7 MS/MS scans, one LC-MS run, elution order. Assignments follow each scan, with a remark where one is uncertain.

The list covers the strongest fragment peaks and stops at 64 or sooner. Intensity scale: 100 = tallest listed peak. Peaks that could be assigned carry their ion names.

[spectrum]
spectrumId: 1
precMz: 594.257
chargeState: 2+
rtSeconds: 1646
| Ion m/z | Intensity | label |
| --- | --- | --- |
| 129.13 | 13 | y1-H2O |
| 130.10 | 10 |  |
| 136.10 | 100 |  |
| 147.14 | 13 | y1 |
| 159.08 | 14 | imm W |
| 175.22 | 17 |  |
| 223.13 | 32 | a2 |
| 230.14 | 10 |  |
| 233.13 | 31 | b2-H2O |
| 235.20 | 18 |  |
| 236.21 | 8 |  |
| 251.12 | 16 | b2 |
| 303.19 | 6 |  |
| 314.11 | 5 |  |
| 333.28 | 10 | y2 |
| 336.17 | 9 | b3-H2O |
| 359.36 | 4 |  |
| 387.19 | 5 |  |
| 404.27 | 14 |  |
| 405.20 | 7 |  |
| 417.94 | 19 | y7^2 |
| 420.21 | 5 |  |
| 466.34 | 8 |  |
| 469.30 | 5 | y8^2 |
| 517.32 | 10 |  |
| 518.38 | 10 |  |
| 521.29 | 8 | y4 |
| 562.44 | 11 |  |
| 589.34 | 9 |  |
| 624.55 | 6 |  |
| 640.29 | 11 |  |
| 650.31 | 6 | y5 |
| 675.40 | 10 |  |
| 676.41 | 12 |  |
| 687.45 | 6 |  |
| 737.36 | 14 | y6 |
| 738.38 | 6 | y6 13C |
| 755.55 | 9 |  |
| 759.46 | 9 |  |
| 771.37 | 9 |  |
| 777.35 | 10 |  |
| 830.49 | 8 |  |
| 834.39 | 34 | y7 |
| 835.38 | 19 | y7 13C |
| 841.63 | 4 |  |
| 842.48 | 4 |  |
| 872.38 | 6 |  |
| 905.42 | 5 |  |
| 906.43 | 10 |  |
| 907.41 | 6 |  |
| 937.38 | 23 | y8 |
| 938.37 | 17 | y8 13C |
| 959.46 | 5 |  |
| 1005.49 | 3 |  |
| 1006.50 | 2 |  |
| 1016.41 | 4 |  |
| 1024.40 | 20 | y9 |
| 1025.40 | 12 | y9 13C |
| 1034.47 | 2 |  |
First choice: YSCPSESTWK - 0.90
Observed mass: 1186.499 Da

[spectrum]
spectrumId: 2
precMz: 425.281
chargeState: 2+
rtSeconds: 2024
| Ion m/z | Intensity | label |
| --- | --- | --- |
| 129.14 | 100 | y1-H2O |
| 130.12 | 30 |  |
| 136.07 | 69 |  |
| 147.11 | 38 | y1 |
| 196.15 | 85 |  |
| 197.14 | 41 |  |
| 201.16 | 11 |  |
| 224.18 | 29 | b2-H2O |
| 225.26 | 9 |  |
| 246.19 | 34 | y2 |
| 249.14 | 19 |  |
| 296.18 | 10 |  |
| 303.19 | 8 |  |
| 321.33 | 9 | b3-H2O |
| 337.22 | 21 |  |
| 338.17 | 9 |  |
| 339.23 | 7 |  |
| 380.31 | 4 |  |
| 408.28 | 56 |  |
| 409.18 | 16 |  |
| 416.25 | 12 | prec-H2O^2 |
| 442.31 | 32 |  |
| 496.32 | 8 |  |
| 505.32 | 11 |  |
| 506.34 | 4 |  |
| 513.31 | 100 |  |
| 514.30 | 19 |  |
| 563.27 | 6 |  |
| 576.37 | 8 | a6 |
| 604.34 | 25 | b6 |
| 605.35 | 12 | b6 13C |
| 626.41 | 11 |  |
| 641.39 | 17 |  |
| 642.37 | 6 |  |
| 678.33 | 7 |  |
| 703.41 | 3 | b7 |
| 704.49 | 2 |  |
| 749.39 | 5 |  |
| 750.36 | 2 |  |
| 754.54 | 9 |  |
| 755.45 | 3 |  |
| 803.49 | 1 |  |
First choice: KLPAPPVK - 0.80
Observed mass: 848.547 Da

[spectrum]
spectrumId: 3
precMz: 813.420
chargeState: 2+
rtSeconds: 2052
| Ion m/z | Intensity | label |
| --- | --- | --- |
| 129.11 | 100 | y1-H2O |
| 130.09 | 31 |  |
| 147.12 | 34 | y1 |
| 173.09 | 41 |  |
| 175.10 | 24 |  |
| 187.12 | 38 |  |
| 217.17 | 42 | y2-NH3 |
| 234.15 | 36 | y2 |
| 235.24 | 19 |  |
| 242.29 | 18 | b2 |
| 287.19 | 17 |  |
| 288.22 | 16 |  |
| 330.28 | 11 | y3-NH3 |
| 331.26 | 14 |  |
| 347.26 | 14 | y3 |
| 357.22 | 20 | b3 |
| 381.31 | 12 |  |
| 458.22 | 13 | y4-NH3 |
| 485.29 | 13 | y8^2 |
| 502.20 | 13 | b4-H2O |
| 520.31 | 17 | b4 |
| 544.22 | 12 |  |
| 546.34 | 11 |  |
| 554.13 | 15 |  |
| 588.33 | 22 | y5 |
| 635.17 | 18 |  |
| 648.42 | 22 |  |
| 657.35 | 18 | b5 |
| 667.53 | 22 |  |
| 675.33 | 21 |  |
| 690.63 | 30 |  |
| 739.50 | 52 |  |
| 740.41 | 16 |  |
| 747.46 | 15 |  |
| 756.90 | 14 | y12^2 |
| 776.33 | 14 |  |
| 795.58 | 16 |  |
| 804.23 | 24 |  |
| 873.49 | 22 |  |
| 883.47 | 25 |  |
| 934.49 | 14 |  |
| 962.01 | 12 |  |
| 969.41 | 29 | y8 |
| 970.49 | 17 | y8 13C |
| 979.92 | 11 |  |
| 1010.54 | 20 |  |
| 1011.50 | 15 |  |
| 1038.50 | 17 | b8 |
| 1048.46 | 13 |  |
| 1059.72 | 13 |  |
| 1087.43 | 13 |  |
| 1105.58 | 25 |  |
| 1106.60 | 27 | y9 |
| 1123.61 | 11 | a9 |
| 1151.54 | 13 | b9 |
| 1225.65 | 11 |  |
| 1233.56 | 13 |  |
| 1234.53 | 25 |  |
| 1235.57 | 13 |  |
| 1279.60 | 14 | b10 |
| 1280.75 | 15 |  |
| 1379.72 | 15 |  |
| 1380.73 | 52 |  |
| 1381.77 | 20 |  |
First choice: IKDYHSYMLQISK - 0.99
Matched intensity: 38%
Observed mass: 1624.825 Da

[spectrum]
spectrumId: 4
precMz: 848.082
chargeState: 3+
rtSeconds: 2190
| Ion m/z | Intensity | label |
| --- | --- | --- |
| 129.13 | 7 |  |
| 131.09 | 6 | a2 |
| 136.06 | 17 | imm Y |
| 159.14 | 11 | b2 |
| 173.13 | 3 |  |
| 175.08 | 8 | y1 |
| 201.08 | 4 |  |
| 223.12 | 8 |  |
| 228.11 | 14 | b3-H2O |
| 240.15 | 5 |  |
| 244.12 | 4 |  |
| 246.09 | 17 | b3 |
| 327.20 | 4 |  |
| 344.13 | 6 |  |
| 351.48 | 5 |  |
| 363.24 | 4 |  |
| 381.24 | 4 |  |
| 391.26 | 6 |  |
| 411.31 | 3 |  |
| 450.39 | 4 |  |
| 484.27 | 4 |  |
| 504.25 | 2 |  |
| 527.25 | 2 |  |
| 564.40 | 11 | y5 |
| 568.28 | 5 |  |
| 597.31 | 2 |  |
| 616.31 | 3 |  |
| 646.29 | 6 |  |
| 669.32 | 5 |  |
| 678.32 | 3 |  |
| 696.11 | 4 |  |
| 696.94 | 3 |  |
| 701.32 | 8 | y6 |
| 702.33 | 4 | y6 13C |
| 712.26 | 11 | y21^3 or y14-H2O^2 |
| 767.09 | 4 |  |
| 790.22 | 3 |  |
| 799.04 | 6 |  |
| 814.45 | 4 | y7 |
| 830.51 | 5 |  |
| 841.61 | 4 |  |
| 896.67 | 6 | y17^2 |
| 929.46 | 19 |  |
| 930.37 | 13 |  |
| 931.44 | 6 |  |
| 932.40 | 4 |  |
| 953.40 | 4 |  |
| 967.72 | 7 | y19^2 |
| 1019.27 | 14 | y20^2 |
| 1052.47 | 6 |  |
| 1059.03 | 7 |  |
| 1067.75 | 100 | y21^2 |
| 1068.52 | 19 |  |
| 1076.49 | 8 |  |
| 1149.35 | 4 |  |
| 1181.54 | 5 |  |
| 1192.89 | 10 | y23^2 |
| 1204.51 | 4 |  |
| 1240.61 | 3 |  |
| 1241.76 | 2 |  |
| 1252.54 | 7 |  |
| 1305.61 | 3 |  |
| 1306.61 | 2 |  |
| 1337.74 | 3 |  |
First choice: SASYPCAAPRPGAPETTALHGGFQR - 0.90
Observed mass: 2541.224 Da

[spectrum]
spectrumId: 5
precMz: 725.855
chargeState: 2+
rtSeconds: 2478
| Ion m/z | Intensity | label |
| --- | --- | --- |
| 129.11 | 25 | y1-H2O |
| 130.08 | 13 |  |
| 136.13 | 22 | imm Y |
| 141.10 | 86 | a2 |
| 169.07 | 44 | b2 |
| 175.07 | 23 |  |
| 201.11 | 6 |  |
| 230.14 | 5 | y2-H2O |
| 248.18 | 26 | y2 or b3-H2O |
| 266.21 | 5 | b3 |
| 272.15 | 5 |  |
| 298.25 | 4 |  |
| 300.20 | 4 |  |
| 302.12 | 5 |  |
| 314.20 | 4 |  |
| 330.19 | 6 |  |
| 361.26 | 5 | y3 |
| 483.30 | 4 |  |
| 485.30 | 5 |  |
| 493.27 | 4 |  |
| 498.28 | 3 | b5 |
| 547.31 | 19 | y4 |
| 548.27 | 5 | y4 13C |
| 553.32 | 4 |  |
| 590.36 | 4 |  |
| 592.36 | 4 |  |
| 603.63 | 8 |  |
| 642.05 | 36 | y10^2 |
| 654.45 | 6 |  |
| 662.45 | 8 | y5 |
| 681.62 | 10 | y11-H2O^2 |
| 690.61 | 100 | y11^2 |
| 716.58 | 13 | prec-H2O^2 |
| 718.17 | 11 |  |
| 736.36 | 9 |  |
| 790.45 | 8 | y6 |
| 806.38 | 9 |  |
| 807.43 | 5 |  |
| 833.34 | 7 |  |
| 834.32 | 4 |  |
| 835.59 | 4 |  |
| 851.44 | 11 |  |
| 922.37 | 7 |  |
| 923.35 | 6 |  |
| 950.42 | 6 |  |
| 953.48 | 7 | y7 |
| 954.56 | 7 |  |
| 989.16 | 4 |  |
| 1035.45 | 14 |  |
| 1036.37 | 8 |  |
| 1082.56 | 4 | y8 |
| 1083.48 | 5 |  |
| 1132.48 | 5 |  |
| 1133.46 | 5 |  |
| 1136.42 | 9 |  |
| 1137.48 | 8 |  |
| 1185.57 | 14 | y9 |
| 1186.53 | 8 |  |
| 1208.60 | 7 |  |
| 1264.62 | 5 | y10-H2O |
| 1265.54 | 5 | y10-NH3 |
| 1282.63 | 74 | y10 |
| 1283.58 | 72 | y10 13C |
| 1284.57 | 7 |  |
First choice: APPCEYKDWLTK - 0.90
Observed mass: 1449.695 Da

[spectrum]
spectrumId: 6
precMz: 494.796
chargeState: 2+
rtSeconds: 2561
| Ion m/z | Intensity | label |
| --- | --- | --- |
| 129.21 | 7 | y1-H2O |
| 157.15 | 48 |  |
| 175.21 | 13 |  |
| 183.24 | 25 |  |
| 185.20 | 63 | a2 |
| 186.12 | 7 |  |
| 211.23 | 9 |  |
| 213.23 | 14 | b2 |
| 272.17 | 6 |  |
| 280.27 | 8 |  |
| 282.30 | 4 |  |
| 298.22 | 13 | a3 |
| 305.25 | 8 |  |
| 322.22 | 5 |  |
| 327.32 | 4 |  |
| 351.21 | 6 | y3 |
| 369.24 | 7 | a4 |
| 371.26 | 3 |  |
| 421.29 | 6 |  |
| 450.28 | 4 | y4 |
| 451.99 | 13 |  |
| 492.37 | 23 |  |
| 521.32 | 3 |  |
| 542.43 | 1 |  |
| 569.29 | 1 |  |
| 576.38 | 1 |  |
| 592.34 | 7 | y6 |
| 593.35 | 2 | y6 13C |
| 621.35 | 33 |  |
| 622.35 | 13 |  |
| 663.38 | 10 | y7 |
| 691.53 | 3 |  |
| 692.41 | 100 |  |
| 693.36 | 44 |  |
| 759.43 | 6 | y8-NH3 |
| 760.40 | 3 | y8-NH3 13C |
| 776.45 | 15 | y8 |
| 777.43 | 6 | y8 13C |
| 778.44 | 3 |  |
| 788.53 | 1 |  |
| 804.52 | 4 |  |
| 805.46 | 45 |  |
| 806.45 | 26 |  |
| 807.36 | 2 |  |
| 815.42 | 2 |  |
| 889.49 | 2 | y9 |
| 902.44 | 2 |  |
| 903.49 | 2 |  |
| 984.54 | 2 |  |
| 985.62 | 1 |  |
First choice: VLLAAAVCTK - 0.90
Observed mass: 987.577 Da

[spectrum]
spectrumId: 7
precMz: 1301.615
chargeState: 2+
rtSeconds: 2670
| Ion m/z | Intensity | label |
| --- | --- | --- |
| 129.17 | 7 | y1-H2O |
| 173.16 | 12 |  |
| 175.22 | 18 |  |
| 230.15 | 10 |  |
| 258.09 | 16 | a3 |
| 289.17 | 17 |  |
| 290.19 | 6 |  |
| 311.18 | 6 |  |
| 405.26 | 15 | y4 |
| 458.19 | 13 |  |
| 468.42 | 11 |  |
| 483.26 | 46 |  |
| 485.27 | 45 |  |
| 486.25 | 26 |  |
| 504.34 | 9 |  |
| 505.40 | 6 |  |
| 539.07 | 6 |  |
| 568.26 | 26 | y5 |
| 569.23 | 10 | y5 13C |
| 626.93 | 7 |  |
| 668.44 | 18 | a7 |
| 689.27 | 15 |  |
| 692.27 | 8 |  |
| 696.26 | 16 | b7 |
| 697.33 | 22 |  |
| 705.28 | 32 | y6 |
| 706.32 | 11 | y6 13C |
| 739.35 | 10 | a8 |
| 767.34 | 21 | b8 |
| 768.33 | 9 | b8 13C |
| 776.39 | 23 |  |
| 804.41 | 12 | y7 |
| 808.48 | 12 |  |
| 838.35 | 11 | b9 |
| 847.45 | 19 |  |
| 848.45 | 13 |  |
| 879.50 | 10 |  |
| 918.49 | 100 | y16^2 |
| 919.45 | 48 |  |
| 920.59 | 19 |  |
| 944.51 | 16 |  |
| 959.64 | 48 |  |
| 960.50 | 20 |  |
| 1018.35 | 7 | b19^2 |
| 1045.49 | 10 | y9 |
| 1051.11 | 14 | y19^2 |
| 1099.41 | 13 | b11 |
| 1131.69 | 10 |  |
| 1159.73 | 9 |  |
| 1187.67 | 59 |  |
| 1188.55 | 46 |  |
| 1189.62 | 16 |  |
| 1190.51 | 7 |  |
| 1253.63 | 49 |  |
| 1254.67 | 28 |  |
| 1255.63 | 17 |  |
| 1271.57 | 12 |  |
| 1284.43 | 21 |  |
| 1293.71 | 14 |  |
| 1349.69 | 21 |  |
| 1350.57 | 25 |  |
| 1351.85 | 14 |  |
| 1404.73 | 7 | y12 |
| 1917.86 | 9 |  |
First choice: GIDSEGHAANFVETEQIVHYNGSK - 0.90
Matched intensity: 30%
Observed mass: 2601.215 Da

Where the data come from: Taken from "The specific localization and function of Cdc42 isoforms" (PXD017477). The sample derives from Homo sapiens. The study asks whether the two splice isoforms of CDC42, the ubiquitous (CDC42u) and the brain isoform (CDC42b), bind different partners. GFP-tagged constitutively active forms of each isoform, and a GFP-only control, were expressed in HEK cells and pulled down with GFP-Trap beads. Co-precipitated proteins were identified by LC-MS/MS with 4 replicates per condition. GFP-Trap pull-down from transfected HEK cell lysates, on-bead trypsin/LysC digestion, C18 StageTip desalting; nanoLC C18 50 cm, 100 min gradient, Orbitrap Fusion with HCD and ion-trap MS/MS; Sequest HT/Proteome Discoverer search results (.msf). Recorded for this sample: strain: HEK; material: cell lysate; extract: GFP-Trap immunoprecipitation, on-bead trypsin/LysC digest; time: 2 days after transfection. Proteins were digested with trypsin. The instrument in this experiment was Orbitrap Fusion; ions were fragmented by HCD. The fragment scans are low resolution (about ±0.5 m/z).